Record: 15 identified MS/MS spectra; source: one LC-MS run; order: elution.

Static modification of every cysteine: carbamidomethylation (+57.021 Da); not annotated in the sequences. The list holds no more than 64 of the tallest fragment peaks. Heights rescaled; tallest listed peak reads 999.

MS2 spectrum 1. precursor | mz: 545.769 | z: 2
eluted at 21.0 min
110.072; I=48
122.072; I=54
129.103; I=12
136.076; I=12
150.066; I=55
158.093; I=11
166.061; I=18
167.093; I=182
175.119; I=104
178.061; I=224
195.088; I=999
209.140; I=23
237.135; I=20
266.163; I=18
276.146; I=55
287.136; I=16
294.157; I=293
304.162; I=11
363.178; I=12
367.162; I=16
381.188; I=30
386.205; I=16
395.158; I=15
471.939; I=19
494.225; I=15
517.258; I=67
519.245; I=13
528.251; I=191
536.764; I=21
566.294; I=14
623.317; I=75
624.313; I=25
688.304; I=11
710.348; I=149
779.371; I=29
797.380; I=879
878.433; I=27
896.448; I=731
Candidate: GHVSSGYVER
Est. probability: 0.99
Calculated mass: 1089.5203 Da | Explained intensity: 86% | Taxon: Homo sapiens
Explained peaks: b2 at 195.088, y7 at 797.380, y8 at 896.448, b3 at 294.157, a2 at 167.093, y6 at 710.348, y1 at 175.119, y5 at 623.317, y9²⁺ at 517.258, b3-H2O at 276.146, Imm-H at 110.072, b4 at 381.188, y7-H2O at 779.371, y8-H2O at 878.433, internal-HV-CO at 209.140, precursor-H2O²⁺ at 536.764, internal-HV at 237.135, a3 at 266.163, y2-NH3 at 287.136, y3-NH3 at 386.205, internal-SSGY at 395.158, y4 at 566.294, Imm-Y at 136.076, b4-H2O at 363.178, y2 at 304.162, b7 at 688.304, y1-NH3 at 158.093

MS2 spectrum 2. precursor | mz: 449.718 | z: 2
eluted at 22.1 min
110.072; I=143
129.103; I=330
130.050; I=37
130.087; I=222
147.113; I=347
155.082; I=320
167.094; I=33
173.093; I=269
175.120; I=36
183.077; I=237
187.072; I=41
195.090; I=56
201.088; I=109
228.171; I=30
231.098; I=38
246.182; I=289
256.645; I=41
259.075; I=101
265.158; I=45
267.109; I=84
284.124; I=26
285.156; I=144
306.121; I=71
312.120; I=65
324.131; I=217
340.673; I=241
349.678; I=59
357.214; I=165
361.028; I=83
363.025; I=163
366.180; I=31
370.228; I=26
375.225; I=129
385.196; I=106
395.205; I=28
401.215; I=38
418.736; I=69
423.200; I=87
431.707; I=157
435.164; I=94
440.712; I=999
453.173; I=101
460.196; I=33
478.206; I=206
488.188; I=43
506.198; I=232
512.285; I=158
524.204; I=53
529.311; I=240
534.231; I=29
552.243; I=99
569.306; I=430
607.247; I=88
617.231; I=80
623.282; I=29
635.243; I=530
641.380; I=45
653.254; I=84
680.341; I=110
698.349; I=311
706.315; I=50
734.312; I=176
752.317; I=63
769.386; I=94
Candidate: EAEGHEVK
Est. probability: 0.99
Calculated mass: 897.4192 Da | Explained intensity: 75% | Taxon: Homo sapiens
Explained peaks: precursor-H2O²⁺ at 440.712, b6-H2O at 635.243, y5 at 569.306, y1 at 147.113, y1-H2O at 129.103, y6 at 698.349, y2 at 246.182, a2 at 173.093, y6-H2O²⁺ at 340.673, b2-H2O at 183.077, b5-H2O at 506.198, y1-NH3 at 130.087, internal-EGH at 324.131, b7-H2O at 734.312, y3-H2O at 357.214, y4 at 512.285, y5²⁺ at 285.156, Imm-H at 110.072, y3 at 375.225, y6-H2O at 680.341, b2 at 201.088, y7²⁺ at 385.196, internal-EGHE at 453.173, y7 at 769.386, internal-GHEV at 423.200, b6 at 653.254, internal-HE at 267.109, internal-EGH-H2O at 306.121, b3-H2O at 312.120, b7 at 752.317, y6²⁺ at 349.678, internal-GH at 195.090, y4²⁺ at 256.645, internal-EG at 187.072, internal-GH-CO at 167.094, internal-HEV at 366.180, y2-H2O at 228.171

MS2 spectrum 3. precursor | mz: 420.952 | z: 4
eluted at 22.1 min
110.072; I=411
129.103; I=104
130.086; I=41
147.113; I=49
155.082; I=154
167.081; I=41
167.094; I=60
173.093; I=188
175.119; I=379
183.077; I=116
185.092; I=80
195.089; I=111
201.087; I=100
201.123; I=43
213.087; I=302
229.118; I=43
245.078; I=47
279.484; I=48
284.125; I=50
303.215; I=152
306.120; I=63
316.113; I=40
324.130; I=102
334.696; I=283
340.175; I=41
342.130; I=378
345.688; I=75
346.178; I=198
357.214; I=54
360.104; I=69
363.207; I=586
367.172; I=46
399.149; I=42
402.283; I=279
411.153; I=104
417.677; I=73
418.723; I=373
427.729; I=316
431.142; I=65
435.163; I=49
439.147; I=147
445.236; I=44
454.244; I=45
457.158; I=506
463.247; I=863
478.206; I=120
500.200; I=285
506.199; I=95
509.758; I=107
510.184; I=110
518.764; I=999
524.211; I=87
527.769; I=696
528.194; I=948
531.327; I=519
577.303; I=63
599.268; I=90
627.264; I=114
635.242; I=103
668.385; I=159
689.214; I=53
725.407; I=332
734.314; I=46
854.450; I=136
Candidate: PDEDAVEAEGHEVKR
Est. probability: 0.99
Calculated mass: 1679.7751 Da | Explained intensity: 86% | Taxon: Homo sapiens
Explained peaks: y9-H2O²⁺ at 518.764, b5 at 528.194, y8²⁺ at 463.247, y9²⁺ at 527.769, y6²⁺ at 363.207, y4 at 531.327, b4 at 457.158, Imm-H at 110.072, y1 at 175.119, b3 at 342.130, y7-H2O²⁺ at 418.723, y6 at 725.407, y7²⁺ at 427.729, b2 at 213.087, a5 at 500.200, y5²⁺ at 334.696, y3 at 402.283, internal-EA-CO at 173.093, y5 at 668.385, y2 at 303.215, b4-H2O at 439.147, y7 at 854.450, internal-EA-H2O at 183.077, b6 at 627.264, internal-GH at 195.089, b5-H2O at 510.184, internal-EGH at 324.130, internal-EA at 201.087, a6 at 599.268, a2 at 185.092, internal-DED at 360.104, internal-DEDA at 431.142, internal-EGH-H2O at 306.120, y10²⁺ at 577.303, internal-GH-CO at 167.094, internal-EVK at 357.214, internal-DE at 245.078, y8-H2O²⁺ at 454.244, internal-VE-CO at 201.123, internal-VE at 229.118, internal-EDA at 316.113

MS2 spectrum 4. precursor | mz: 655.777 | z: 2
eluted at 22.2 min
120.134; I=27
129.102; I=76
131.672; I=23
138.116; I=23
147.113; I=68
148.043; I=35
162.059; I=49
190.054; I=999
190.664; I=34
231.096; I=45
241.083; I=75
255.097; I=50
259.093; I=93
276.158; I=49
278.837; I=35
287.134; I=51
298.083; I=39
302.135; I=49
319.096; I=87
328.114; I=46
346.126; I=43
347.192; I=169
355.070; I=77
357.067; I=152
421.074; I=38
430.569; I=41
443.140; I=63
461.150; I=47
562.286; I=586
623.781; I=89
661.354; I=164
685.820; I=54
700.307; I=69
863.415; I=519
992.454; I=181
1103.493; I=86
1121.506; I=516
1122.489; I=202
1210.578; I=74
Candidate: (ac)-M(ox)EESDVSQAEK
Est. probability: 0.99
Calculated mass: 1309.5344 Da | Explained intensity: 81% | Taxon: Homo sapiens
Explained peaks: b1 at 190.054, y5 at 562.286, y8 at 863.415, y10 at 1121.506, y9 at 992.454, y3 at 347.192, y6 at 661.354, internal-EE at 259.093, precursor-CH4SO²⁺ at 623.781, b2 at 319.096, y10-H2O at 1103.493, y1-H2O at 129.102, internal-EE-H2O at 241.083, y1 at 147.113, internal-SQA at 287.134, b2-CH4SO at 255.097, y2 at 276.158, a1 at 162.059, internal-SDV at 302.135, internal-EESD at 461.150, internal-EES-H2O at 328.114, internal-EE-CO at 231.096, internal-EES at 346.126

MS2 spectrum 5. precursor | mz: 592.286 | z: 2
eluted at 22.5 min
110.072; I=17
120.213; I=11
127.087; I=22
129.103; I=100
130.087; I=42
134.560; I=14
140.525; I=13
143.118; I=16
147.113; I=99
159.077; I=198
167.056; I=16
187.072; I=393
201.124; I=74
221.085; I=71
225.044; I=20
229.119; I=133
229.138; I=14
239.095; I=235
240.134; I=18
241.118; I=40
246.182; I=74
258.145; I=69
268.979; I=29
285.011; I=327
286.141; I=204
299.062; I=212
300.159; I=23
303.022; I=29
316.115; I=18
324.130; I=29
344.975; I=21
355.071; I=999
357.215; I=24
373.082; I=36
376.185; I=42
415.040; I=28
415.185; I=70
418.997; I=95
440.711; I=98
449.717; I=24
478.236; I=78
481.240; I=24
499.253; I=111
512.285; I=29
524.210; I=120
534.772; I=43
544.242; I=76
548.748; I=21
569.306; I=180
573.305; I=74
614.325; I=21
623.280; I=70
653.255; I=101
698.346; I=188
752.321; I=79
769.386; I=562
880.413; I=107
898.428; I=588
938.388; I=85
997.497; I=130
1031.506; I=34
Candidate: DAVEAEGHEVK
Est. probability: 0.99
Calculated mass: 1182.5517 Da | Explained intensity: 55% | Taxon: Homo sapiens
Explained peaks: y8 at 898.428, y7 at 769.386, b2 at 187.072, b3 at 286.141, a2 at 159.077, y6 at 698.346, y5 at 569.306, internal-VE at 229.119, y9 at 997.497, y9²⁺ at 499.253, y8-H2O at 880.413, y1-H2O at 129.103, y1 at 147.113, y8-H2O²⁺ at 440.711, b9 at 938.388, y2 at 246.182, internal-VE-CO at 201.124, b4 at 415.185, a3 at 258.145, y10²⁺ at 534.772, y1-NH3 at 130.087, y4 at 512.285, internal-EGH at 324.130, y3-H2O at 357.215, y8²⁺ at 449.717, internal-AVE at 300.159, Imm-H at 110.072

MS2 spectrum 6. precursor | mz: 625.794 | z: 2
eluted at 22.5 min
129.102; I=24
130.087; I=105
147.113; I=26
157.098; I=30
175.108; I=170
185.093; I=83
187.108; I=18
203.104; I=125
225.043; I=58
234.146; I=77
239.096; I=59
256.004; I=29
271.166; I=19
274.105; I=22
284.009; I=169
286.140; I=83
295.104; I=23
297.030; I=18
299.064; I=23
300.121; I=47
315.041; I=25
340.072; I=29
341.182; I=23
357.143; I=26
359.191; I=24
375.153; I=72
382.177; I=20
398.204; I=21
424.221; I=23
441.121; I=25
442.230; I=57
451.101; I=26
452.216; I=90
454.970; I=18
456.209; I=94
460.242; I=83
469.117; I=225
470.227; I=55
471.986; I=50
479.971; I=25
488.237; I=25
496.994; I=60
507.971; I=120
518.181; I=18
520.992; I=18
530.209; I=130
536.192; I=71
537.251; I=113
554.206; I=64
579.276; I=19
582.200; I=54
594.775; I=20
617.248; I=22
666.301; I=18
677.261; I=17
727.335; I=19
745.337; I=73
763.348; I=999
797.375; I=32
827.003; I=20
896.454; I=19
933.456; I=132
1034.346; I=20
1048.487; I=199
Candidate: TTN(deam)GLPESTDSK
Est. probability: 0.99
Calculated mass: 1249.5674 Da | Explained intensity: 61% | Taxon: Homo sapiens
Explained peaks: y7 at 763.348, y10 at 1048.487, a2 at 175.108, y9 at 933.456, internal-PESTD at 530.209, b2 at 203.104, y5 at 537.251, y1-NH3 at 130.087, a5 at 460.242, b2-H2O at 185.093, internal-N(deam)GL at 286.140, y2 at 234.146, y7-H2O at 745.337, b4 at 375.153, b5-H2O at 470.227, b3-H2O at 300.121, y1 at 147.113, b4-H2O at 357.143, b5 at 488.237, y1-H2O at 129.102, internal-TN(deam)G at 274.105, internal-PESTDS at 617.248, y7²⁺ at 382.177, y6 at 666.301

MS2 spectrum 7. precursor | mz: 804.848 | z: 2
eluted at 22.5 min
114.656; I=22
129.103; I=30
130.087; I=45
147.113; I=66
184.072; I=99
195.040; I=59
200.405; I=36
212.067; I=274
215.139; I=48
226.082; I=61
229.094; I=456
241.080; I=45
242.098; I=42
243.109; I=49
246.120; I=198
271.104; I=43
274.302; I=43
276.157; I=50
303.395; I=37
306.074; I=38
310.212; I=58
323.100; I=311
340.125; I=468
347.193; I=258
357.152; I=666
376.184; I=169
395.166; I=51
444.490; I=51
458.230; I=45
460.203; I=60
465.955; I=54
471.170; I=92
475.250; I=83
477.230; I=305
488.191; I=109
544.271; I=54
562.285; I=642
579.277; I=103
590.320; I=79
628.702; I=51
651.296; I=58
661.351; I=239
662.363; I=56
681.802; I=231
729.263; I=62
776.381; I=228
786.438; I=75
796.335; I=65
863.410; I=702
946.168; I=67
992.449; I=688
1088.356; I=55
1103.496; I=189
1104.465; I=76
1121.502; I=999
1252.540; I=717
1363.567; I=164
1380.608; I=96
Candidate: NNQMEESDVSQAEK
Est. probability: 0.99
Calculated mass: 1607.6733 Da | Explained intensity: 77% | Taxon: Homo sapiens
Explained peaks: y10 at 1121.502, y11 at 1252.540, y8 at 863.410, y9 at 992.449, b3 at 357.152, y5 at 562.285, b3-NH3 at 340.125, b2 at 229.094, b2-NH3 at 212.067, y3 at 347.193, y6 at 661.351, y12-H2O²⁺ at 681.802, y7 at 776.381, y10-H2O at 1103.496, y12-NH3 at 1363.567, b4 at 488.191, y12 at 1380.608, b4-NH3 at 471.170, y4 at 475.250, y10-NH3 at 1104.465, y1 at 147.113, precursor-NH3²⁺ at 796.335, b6-NH3 at 729.263, y5-H2O at 544.271, y2 at 276.157, internal-NQ at 243.109, y1-NH3 at 130.087, y4-NH3 at 458.230, y1-H2O at 129.103

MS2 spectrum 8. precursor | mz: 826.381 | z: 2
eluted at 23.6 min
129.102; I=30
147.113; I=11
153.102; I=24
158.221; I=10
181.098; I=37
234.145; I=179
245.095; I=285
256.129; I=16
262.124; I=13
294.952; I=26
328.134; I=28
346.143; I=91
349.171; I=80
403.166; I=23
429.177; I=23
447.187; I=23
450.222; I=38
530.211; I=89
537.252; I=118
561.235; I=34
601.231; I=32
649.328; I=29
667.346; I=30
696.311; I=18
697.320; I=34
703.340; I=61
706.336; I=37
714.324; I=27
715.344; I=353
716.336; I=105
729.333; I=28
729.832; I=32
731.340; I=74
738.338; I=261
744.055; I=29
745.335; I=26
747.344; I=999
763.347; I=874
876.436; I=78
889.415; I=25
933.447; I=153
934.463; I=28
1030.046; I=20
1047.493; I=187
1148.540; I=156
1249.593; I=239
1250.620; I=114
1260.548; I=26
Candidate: SAPM(ox)TTNGLPESTDSK
Est. probability: 0.99
Calculated mass: 1650.7407 Da | Explained intensity: 83% | Taxon: Homo sapiens
Explained peaks: y14²⁺ at 747.344, y7 at 763.347, y14-CH4SO²⁺ at 715.344, internal-PM(ox) at 245.095, y14-H2O²⁺ at 738.338, y12 at 1249.593, y10 at 1047.493, y2 at 234.145, y11 at 1148.540, y9 at 933.447, y5 at 537.252, internal-PM(ox)T at 346.143, internal-PESTD at 530.211, y3 at 349.171, y8 at 876.436, y4 at 450.222, internal-PM(ox)TTN at 561.235, y1-H2O at 129.102, internal-PM(ox)T-H2O at 328.134, y7-H2O at 745.335, b9 at 889.415, b4 at 403.166, b3 at 256.129, y1 at 147.113

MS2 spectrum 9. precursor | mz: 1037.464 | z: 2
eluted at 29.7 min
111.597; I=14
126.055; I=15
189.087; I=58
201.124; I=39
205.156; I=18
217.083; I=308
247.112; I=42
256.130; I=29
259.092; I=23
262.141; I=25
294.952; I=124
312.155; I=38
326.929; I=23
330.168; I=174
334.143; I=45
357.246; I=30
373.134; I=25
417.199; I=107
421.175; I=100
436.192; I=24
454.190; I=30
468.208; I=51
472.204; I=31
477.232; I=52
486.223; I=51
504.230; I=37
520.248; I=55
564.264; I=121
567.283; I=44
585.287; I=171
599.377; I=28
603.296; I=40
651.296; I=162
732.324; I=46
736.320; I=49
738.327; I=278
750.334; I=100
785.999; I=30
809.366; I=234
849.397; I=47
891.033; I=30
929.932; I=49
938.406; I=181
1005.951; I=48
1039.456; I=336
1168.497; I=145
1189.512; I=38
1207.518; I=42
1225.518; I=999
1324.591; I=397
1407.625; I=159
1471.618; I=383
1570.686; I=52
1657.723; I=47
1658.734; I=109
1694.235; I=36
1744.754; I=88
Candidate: SEISSVM(ox)VGETEASSSSQDK
Est. probability: 0.99
Calculated mass: 2072.9056 Da | Explained intensity: 85% | Taxon: Homo sapiens
Explained peaks: y12 at 1225.518, y13 at 1324.591, y14 at 1471.618, y10 at 1039.456, b2 at 217.083, y7 at 738.327, y8 at 809.366, y9 at 938.406, b3 at 330.168, b6-H2O at 585.287, y6 at 651.296, y14-CH4SO at 1407.625, y11 at 1168.497, y5 at 564.264, b4 at 417.199, internal-SSVM(ox) at 421.175, b7 at 750.334, y17 at 1744.754, a2 at 189.087, y15 at 1570.686, y4 at 477.232, b5-H2O at 486.223, y14²⁺ at 736.320, b8 at 849.397, y16 at 1657.723, b7-H2O at 732.324, internal-SVM(ox) at 334.143, y12-H2O at 1207.518, internal-VM(ox) at 247.112, b6 at 603.296, internal-IS at 201.124, b3-H2O at 312.155, b5 at 504.230, y2 at 262.141

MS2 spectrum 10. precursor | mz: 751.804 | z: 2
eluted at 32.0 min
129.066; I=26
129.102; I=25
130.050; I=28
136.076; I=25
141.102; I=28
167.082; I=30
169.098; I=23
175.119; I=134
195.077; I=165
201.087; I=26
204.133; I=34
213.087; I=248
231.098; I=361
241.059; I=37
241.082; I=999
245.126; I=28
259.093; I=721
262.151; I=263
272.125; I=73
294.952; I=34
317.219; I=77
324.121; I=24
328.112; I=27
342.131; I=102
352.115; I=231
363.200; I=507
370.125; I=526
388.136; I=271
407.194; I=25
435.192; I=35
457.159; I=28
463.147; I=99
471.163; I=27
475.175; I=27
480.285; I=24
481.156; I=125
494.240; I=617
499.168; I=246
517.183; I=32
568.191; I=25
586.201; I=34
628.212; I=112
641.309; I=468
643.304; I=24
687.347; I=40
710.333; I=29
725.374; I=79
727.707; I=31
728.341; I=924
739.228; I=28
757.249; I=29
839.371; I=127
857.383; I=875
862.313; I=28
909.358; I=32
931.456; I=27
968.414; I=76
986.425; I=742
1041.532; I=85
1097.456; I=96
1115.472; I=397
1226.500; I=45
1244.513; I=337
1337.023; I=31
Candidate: EEEEEESFMTSR
Est. probability: 0.99
Calculated mass: 1501.5879 Da | Explained intensity: 81% | Taxon: Homo sapiens
Explained peaks: b2-H2O at 241.082, y6 at 728.341, y7 at 857.383, y8 at 986.425, b2 at 259.093, y4 at 494.240, b3-H2O at 370.125, y3 at 363.200, y5 at 641.309, y9 at 1115.472, a2 at 231.098, y10 at 1244.513, b3 at 388.136, y2 at 262.151, b4-H2O at 499.168, y1 at 175.119, y7-H2O at 839.371, b5-H2O at 628.212, y9-H2O at 1097.456, y8-H2O at 968.414, y10-H2O at 1226.500, b4 at 517.183, b6-H2O at 757.249, y6-H2O at 710.333, y2-NH3 at 245.126

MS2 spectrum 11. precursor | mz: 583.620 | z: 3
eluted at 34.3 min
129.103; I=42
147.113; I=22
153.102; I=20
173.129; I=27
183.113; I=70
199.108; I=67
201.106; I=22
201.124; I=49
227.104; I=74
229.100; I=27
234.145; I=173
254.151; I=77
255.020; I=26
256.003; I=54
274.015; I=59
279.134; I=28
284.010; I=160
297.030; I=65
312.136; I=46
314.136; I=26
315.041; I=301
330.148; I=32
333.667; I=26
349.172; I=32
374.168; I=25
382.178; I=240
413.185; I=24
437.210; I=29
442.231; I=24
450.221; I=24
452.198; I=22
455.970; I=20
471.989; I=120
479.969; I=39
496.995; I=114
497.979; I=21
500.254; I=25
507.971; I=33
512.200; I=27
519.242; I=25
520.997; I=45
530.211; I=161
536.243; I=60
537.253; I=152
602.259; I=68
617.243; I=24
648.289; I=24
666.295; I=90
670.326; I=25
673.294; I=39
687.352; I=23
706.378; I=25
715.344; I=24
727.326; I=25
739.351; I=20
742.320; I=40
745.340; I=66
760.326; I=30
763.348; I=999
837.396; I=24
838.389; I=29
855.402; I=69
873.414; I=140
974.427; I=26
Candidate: LSAPMTTNGLPESTDSK
Est. probability: 0.99
Calculated mass: 1747.8298 Da | Explained intensity: 64% | Taxon: Homo sapiens
Explained peaks: y7 at 763.348, y7²⁺ at 382.178, y2 at 234.145, internal-PESTD at 530.211, y5 at 537.253, b9 at 873.414, y6 at 666.295, b3-H2O at 254.151, internal-PE at 227.104, b2-H2O at 183.113, b9-H2O at 855.402, internal-PMTTNG at 602.259, internal-PE-CO at 199.108, y7-H2O at 745.340, b2 at 201.124, internal-PMT-H2O at 312.136, y1-H2O at 129.103, y3 at 349.172, internal-PMT at 330.148, a2 at 173.129, internal-PM at 229.100, internal-PES at 314.136, b5 at 500.254, y5-H2O at 519.242, internal-TTNG at 374.168, y4 at 450.221, internal-PESTDS at 617.243, y6-H2O at 648.289, internal-PM-CO at 201.106, y1 at 147.113, y14²⁺ at 739.351

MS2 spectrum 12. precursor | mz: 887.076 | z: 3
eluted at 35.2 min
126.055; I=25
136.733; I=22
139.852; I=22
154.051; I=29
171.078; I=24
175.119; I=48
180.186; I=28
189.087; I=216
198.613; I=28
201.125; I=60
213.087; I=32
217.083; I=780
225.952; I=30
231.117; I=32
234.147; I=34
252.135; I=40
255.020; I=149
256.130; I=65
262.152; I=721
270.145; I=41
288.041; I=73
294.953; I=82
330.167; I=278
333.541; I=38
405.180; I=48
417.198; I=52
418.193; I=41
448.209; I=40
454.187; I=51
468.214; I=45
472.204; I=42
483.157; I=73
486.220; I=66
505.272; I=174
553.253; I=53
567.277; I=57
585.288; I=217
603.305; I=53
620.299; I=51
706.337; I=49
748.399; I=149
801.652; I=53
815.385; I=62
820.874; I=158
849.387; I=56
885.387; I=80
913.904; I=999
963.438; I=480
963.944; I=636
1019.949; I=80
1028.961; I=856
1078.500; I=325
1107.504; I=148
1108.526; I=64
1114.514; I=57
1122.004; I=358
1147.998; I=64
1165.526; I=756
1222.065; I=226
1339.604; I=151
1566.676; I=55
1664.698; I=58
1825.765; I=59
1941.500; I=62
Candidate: SEISSVMVGETEASSSSQDKDKDSR
Est. probability: 0.99
Calculated mass: 2658.1926 Da | Explained intensity: 81% | Taxon: Homo sapiens
Explained peaks: y17²⁺ at 913.904, y19²⁺ at 1028.961, b2 at 217.083, y10 at 1165.526, y2 at 262.152, y18²⁺ M+1 at 963.944, y18²⁺ at 963.438, y21²⁺ at 1122.004, y9 at 1078.500, b3 at 330.167, y23²⁺ at 1222.065, b6-H2O at 585.288, a2 at 189.087, y4 at 505.272, y15²⁺ at 820.874, y12 at 1339.604, y6 at 748.399, y19-H2O²⁺ at 1019.949, y16²⁺ at 885.387, b5-H2O at 486.220, b8-H2O at 815.385, internal-IS at 201.125, b6 at 603.305, b4 at 417.198, y5 at 620.299, y1 at 175.119, internal-SSVM at 405.180, internal-VM at 231.117

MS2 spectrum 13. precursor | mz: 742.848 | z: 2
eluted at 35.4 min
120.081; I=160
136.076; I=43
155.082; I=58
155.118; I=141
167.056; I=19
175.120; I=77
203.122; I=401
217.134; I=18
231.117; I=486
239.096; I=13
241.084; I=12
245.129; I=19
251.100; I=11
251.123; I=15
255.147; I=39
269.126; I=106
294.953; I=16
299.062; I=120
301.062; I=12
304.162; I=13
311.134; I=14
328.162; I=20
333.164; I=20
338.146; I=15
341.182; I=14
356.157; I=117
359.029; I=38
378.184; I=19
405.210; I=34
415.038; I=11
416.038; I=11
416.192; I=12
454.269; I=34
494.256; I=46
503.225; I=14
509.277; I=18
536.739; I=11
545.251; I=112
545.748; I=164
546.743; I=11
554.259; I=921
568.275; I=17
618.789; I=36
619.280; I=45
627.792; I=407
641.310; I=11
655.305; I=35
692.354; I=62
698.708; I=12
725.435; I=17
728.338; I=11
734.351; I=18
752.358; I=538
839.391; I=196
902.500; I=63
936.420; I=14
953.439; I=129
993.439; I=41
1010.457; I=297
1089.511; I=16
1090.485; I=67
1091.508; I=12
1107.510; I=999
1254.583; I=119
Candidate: VMFPGNSPSYTER
Est. probability: 0.99
Calculated mass: 1483.6766 Da | Explained intensity: 86% | Taxon: Homo sapiens
Explained peaks: y10 at 1107.510, y10²⁺ at 554.259, y6 at 752.358, b2 at 231.117, y11²⁺ at 627.792, a2 at 203.122, y9 at 1010.457, y7 at 839.391, y10-NH3²⁺ at 545.748, Imm-F at 120.081, y8 at 953.439, y11 at 1254.583, internal-PGNS at 356.157, y10-H2O²⁺ at 545.251, internal-PGN at 269.126, y1 at 175.120, y10-NH3 at 1090.485, internal-PG at 155.082, y11-NH3²⁺ at 619.280, Imm-Y at 136.076, y9-NH3 at 993.439, y11-H2O²⁺ at 618.789, y5 at 655.305, y3 at 405.210, b3 at 378.184, internal-FP at 245.129, y6-H2O at 734.351, internal-FP-CO at 217.134, y4 at 568.275, y2 at 304.162, internal-FPGN at 416.192

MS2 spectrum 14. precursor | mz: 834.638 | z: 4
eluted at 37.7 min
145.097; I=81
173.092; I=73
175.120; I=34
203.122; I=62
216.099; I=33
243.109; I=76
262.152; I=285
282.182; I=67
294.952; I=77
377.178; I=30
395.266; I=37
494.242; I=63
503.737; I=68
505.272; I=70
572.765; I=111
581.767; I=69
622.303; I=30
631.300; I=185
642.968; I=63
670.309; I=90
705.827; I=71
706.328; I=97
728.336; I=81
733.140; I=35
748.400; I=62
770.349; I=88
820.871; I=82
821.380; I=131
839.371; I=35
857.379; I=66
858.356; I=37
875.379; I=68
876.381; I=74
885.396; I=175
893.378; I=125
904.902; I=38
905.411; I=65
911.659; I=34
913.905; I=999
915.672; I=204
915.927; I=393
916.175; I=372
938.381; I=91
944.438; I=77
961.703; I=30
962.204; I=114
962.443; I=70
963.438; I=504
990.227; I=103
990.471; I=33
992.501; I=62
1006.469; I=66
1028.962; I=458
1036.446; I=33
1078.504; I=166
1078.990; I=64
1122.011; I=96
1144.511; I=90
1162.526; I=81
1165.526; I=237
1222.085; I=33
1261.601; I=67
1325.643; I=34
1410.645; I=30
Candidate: TASQTTSSEISSVMVGETEASSSSQDKDKDSR
Est. probability: 0.99
Calculated mass: 3334.4954 Da | Explained intensity: 57% | Taxon: Homo sapiens
Explained peaks: y17²⁺ at 913.905, y18²⁺ at 963.438, y19²⁺ at 1028.962, y2 at 262.152, y16²⁺ at 885.396, y9 at 1078.504, y15²⁺ M+1 at 821.380, b9 at 893.378, y13²⁺ M+1 at 706.328, y21²⁺ at 1122.011, y12²⁺ at 670.309, y14²⁺ at 770.349, y15²⁺ at 820.871, a2 at 145.097, b12-H2O at 1162.526, y16-H2O²⁺ at 876.381, b2 at 173.092, y13²⁺ at 705.827, y4 at 505.272, b9-H2O at 875.379, b13-H2O at 1261.601, b10 at 1006.469, y17-H2O²⁺ M+1 at 905.411, y6 at 748.400, y17-H2O²⁺ at 904.902, y1 at 175.120, internal-SQ at 216.099, b14 at 1410.645, y3 at 377.178

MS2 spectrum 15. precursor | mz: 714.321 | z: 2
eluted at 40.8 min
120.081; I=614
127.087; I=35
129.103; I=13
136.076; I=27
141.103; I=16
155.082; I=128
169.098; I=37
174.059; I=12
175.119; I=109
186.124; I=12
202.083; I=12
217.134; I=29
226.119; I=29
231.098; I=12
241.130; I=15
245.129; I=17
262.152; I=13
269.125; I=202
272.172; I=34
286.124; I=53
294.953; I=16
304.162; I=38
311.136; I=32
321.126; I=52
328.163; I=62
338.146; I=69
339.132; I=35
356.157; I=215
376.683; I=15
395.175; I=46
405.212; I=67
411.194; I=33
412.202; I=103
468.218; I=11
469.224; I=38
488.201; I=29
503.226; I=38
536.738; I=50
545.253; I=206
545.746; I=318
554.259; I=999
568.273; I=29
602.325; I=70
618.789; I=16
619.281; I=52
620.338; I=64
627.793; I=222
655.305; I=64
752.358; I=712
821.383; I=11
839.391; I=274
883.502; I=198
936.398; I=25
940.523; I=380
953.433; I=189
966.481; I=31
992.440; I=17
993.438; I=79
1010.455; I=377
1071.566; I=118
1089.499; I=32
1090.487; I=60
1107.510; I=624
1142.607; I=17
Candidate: (ac)-MFPGNSPSYTER
Est. probability: 0.99
Calculated mass: 1426.6187 Da | Explained intensity: 78% | Taxon: Homo sapiens
Explained peaks: y10²⁺ at 554.259, y6 at 752.358, y10 at 1107.510, Imm-F at 120.081, y9 at 1010.455, y10-NH3²⁺ at 545.746, y7 at 839.391, y11²⁺ at 627.793, internal-PGNS at 356.157, y10-H2O²⁺ at 545.253, internal-PGN at 269.125, y8 at 953.433, internal-PG at 155.082, y1 at 175.119, y9-NH3 at 993.438, y3 at 405.212, y5 at 655.305, y10-NH3 at 1090.487, b2 at 321.126, y11-NH3²⁺ at 619.281, y2 at 304.162, internal-PG-CO at 127.087, y7-H2O²⁺ at 411.194, y10-H2O at 1089.499, y4 at 568.273, internal-FP-CO at 217.134, Imm-Y at 136.076, internal-FP at 245.129, y9-H2O at 992.440, y11-H2O²⁺ at 618.789, y6²⁺ at 376.683, b1 at 174.059, internal-NS at 202.083, internal-TE at 231.098, y8-H2O²⁺ at 468.218, y7-H2O at 821.383

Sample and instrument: Origin (species): Homo sapiens. Spectra were acquired by HCD fragmentation.